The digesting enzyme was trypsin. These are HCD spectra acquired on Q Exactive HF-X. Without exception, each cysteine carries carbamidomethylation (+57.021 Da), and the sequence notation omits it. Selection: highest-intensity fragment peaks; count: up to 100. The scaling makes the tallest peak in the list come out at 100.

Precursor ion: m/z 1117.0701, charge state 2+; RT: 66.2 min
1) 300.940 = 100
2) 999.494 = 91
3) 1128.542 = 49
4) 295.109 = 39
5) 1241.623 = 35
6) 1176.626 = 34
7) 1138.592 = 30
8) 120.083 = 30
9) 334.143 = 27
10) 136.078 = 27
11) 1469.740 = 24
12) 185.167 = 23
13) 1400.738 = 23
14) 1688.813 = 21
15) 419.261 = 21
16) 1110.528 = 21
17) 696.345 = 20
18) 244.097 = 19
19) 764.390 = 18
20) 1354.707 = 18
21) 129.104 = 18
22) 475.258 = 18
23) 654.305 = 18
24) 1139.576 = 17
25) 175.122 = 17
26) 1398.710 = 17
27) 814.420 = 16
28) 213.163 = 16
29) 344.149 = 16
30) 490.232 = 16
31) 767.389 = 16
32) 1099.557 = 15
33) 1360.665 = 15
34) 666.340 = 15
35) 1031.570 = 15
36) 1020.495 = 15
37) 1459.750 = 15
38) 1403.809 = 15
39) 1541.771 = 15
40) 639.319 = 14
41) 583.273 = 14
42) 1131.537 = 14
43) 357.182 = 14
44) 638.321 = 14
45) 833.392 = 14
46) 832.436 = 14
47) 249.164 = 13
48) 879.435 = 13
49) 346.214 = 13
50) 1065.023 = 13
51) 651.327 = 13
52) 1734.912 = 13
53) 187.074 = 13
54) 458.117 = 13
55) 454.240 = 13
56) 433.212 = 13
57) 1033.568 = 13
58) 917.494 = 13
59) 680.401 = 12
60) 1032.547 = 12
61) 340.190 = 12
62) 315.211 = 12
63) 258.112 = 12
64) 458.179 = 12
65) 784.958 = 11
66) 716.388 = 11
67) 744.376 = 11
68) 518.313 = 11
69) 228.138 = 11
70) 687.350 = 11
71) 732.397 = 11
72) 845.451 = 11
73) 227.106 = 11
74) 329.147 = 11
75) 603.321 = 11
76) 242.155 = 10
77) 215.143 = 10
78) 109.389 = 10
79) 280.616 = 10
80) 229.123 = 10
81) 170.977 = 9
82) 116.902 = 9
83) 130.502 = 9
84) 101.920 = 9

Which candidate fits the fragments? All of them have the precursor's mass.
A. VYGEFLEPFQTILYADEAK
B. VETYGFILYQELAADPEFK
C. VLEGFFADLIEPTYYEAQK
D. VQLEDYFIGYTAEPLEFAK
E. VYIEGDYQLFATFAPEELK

C = VLEGFFADLIEPTYYEAQK. Looking at matched b and y ions, we get 0 for A, 1 for B, 10 for C, 1 for D and 0 for E.

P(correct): 0.99
Assigned peaks: 346.214 y3, 475.258 y4, 638.321 y5, 999.494 y8, 1128.542 y9, 1241.623 y10, 1354.707 y11, 1469.740 y12, 213.163 b2, 879.435 b8, 129.104 y1-H2O, 1110.528 y9-H2O, 185.167 a2, 334.143 EGF internal, 340.190 IEP internal, 120.083 imm(F), 136.078 imm(Y)